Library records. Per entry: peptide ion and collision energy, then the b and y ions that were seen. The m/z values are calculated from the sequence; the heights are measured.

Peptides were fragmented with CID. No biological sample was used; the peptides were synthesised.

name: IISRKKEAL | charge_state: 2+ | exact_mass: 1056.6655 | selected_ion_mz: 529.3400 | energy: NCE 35
M/Z|Intensity|label
463.7927|100|b8++
472.7980|92|y8++
831.5047|40|y7+
428.2742|39|b7++
726.4985|30|b6+
416.2560|20|y7++
598.4035|13|b5+
460.2766|12|y4+
855.5411|11|b7+
470.3085|8|b4+
227.1754|8|b2+
363.7529|6|b6++
944.5887|6|y8+
744.4727|4|y6+
314.2074|4|b3+
203.1390|3|y2+
332.1816|3|y3+
588.3715|3|y5+
926.5782|1|b8+
235.6579|1|b4++

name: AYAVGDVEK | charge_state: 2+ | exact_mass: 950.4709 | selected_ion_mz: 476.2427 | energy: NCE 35
M/Z|Intensity|label
717.3777|100|y7+
547.2722|44|y5+
646.3406|36|y6+
235.1077|35|b2+
306.1448|24|b3+
405.2133|20|b4+
440.7242|4|y8++
805.3727|2|b8+
490.2508|2|y4+
359.1925|2|y7++
462.2347|2|b5+
375.2238|1|y3+
676.3301|1|b7+
880.4411|1|y8+
577.2617|1|b6+
276.1554|1|y2+
147.1128|1|y1+
323.6740|1|y6++
274.1397|1|y5++

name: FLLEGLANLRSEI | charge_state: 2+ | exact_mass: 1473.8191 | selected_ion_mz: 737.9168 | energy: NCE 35
M/Z|Intensity|label
672.3695|100|b12++
802.4418|39|y7+
972.5472|36|y9+
607.8406|32|y11++
607.8482|32|b11++
673.3920|30|b6+
504.2776|23|y4+
1127.6571|22|b10+
731.4046|21|y6+
617.3617|20|y5+
1101.5898|18|y10+
664.3826|17|y12++
971.5560|16|b9+
1214.6740|15|y11+
1214.6892|15|b11+
915.5258|8|y8+
560.3079|8|b5+
261.1445|8|y2+
261.1598|8|b2+
564.3322|7|b10++
503.2864|7|b4+
858.4720|7|b8+
374.2438|7|b3+
348.1765|4|y3+
551.2986|4|y10++
458.2665|3|y8++
744.4291|2|b7+
1343.7318|1|b12+
366.2060|1|y6++
1327.7579|1|y12+

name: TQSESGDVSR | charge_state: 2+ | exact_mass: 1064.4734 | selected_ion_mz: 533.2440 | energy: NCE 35
M/Z|Intensity|label
836.3745|100|y8+
230.1135|41|b2+
476.2463|25|y4+
620.2998|22|y6+
749.3424|17|y7+
361.2194|17|y3+
705.2686|11|b7+
262.1510|9|y2+
446.1881|8|b4+
175.1190|7|y1+
891.3690|4|b9+
317.1456|4|b3+
375.1748|3|y7++
804.3370|3|b8+
267.1375|1|y5++

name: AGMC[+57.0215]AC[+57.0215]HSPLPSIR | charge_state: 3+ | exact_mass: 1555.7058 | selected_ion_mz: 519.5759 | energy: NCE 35
M/Z|Intensity|label
472.2878|100|y4+
649.3106|93|y11++
714.8309|33|y12++
569.2953|32|y10++
543.2199|28|b10++
743.3416|23|y13++
682.4246|22|y6+
533.7767|14|y9++
236.6475|14|y4++
438.1515|13|b8++
453.7614|9|y8++
420.1370|7|b4+
341.7159|7|y6++
491.1741|7|b5+
486.6779|6|b9++
585.3719|6|y5+
375.2350|5|y3+
875.2957|5|b8+
1085.4325|5|b10+
385.2320|4|y7++
651.2048|4|b6+
260.1064|3|b3+
769.4567|3|y7+
394.6355|2|b7++
591.7463|2|b11++
788.2637|2|b7+
175.1190|1|y1+
293.1896|1|y5++
635.2623|1|b12++
288.2030|1|y2+
906.5156|1|y8+
1066.5463|1|y9+
1137.5834|1|y10+
188.1212|1|y3++
972.3484|1|b9+
1269.5173|1|b12+

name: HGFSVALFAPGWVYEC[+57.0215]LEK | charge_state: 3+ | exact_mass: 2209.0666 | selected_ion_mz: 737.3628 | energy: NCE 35
M/Z|Intensity|label
640.8026|100|y10++
930.4832|53|b9+
1280.5980|26|y10+
841.3760|24|y6+
685.3562|24|b13++
635.8220|22|b12++
712.3777|22|b7+
676.3212|18|y11++
465.7452|18|b9++
430.2267|16|b8++
940.4445|15|y7+
859.4461|14|b8+
549.2701|9|y4+
831.4092|9|b15++
678.3127|8|y5+
967.9666|8|b17++
599.2936|6|b6+
766.8879|6|b14++
563.7655|4|y8++
1126.5238|4|y8+
911.4245|4|b16++
1084.5575|4|b11+
356.6925|3|b7++
542.7823|3|b11++
514.2716|2|b10++
389.2395|2|y3+
1351.6351|2|y11+
276.1554|2|y2+
1270.6367|2|b12+
1183.5452|2|y9+
421.1917|1|y6++
528.2565|1|b5+
934.9662|1|y16++
342.1561|1|b3+
592.2762|1|y9++
300.1505|1|b6++
806.3974|1|y13++
1369.7052|1|b13+
749.8554|1|y12++
1498.7035|1|y12+
891.4502|1|y15++
215.0977|1|b4++
339.6600|1|y5++
1661.8110|1|b15+
1008.5004|1|y17++
1532.7686|1|b14+
1027.5360|1|b10+

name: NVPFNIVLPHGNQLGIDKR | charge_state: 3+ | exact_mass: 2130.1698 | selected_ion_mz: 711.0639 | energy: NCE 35
M/Z|Intensity|label
959.5365|100|y17++
723.9124|8|y13++
837.4759|4|y15++
674.3782|3|y12++
617.8362|2|y11++
780.4545|2|y14++
303.2139|2|y2+
685.3668|2|b6+
214.1186|2|b2+
911.0101|1|y16++
914.9888|1|b17++
472.2696|1|y8++
572.2827|1|b5+
784.4352|1|b7+
897.5193|1|b8+
500.7803|1|y9++
979.0363|1|b18++
588.3464|1|y5+
311.1714|1|b3+
569.3098|1|y10++
829.4890|1|y7+
943.5320|1|y8+
418.2408|1|y3+
566.3191|1|b10++
1000.5534|1|y9+
1234.6650|1|y11+
594.8298|1|b11++
458.2398|1|b4+
800.9333|1|b15++
701.4304|1|y6+
1009.0707|1|y18++
857.4754|1|b16++
1131.6310|1|b10+
715.8806|1|b13++
531.3250|1|y4+
1137.6123|1|y10+
294.6768|1|y5++
209.6241|1|y3++
351.2189|1|y6++
1302.6953|1|b12+
266.1661|1|y4++
1347.7491|1|y12+
1446.8176|1|y13+

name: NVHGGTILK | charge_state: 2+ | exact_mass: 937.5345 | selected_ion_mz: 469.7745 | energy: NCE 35
M/Z|Intensity|label
363.2189|100|y7++
725.4304|33|y7+
588.3715|26|y6+
412.7531|9|y8++
351.1775|7|b3+
792.4363|7|b8+
214.1186|4|b2+
679.3522|4|b7+
147.1128|3|y1+
531.3501|3|y5+
260.1969|3|y2+
373.2809|2|y3+
408.1990|2|b4+
566.2681|1|b6+
396.7218|1|b8++
824.4988|1|y8+
340.1797|1|b7++
474.3286|1|y4+
233.1139|1|b5++
266.1787|1|y5++
465.2205|1|b5+
204.6031|1|b4++

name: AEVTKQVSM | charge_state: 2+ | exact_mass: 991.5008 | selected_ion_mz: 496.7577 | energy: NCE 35
M/Z|Intensity|label
464.2173|100|y4+
756.4250|79|b7+
792.4284|65|y7+
237.0903|55|y2+
843.4570|51|b8+
693.3600|49|y6+
422.2322|39|b8++
201.0870|38|b2+
396.7178|23|y7++
592.3123|20|y5+
300.1554|16|b3+
401.2031|14|b4+
461.2391|12|y8++
150.0583|12|y1+
657.3566|6|b6+
529.2980|4|b5+
336.1588|4|y3+
265.1526|2|b5++
329.1819|2|b6++
347.1836|1|y6++
921.4710|1|y8+

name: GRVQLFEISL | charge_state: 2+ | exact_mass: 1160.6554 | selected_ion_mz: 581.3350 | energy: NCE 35
M/Z|Intensity|label
515.7877|100|b9++
943.5359|63|b8+
472.2716|35|b8++
219.1339|29|y2+
830.4519|20|b7+
701.4093|19|b6+
554.3409|12|b5+
461.2606|12|y4+
332.2180|9|y3+
608.3290|7|y5+
1030.5680|6|b9+
552.8242|5|y9++
441.2568|4|b4+
721.4131|3|y6+
948.5400|1|y8+
415.7296|1|b7++
351.2083|1|b6++
313.1983|1|b3+
214.1299|1|b2+
849.4716|1|y7+
277.6741|1|b5++

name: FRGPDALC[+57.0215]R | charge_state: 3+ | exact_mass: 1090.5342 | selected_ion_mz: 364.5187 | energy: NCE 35
M/Z|Intensity|label
335.1496|100|y2+
448.2337|36|y3+
322.6612|32|b6++
287.1426|28|b5++
644.3151|18|b6+
379.2032|18|b7++
224.6205|18|y3++
519.2708|15|y4+
573.2780|12|b5+
260.1390|11|y4++
175.1190|5|y1+
304.1768|4|b2+
394.6896|4|y7++
472.7402|3|y8++
634.2977|2|y5+
168.0784|2|y2++
459.2185|1|b8++
757.3992|1|b7+
229.6292|1|b4++
458.2510|1|b4+
181.1028|1|b3++
361.1983|1|b3+

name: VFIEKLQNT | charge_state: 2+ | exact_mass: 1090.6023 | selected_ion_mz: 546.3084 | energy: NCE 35
M/Z|Intensity|label
845.4727|100|y7+
247.1441|51|b2+
732.3887|41|y6+
858.5084|27|b7+
423.2400|20|y7++
603.3461|16|y5+
486.7793|15|b8++
360.2282|11|b3+
489.2708|10|b4+
234.1084|10|y2+
496.7742|8|y8++
730.4498|8|b6+
475.2511|5|y4+
362.1670|4|y3+
617.3657|4|b5+
972.5513|3|b8+
992.5411|3|y8+
429.7578|1|b7++
365.7285|1|b6++

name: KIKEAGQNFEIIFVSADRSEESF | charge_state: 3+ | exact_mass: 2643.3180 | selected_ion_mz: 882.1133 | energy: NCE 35
M/Z|Intensity|label
1196.6108|100|b21++
809.4536|69|b14++
1132.0895|53|b20++
1027.4327|38|y9+
852.9696|36|b15++
1024.0522|36|b18++
1240.1268|35|b22++
686.3852|31|b12++
759.9194|23|b13++
629.8431|22|b11++
940.4007|18|y8+
1067.5682|18|b19++
1126.5011|18|y10+
1273.5696|17|y11+
755.4410|16|b7+
869.3635|14|y7+
869.4839|14|b8+
1009.4787|9|y17++
1258.6188|8|y22++
1258.6790|8|b11+
754.3366|8|y6+
750.3724|7|y13++
946.0016|7|b17++
888.4280|4|y15++
888.4882|4|b16++
573.3011|4|b10++
637.2884|4|y11++
570.3610|4|b5+
1386.6536|4|y12+
1145.5950|3|b10+
1037.9895|3|y18++
598.2355|3|y5+
1016.5524|3|b9+
382.1609|3|y3+
370.2813|3|b3+
253.1183|3|y2+
627.3824|2|b6+
693.8304|2|y12++
1371.7631|2|b12+
1073.5081|2|y19++
514.2200|2|y9++
499.3239|2|b4+
511.2035|2|y4+
563.7542|1|y10++
1518.8315|1|b13+
1499.7377|1|y13+
435.1854|1|y7++
435.2456|1|b8++
378.2242|1|b7++
314.1949|1|b6++
1617.8999|1|b14+
1628.7803|1|y14+
1775.9690|1|b16+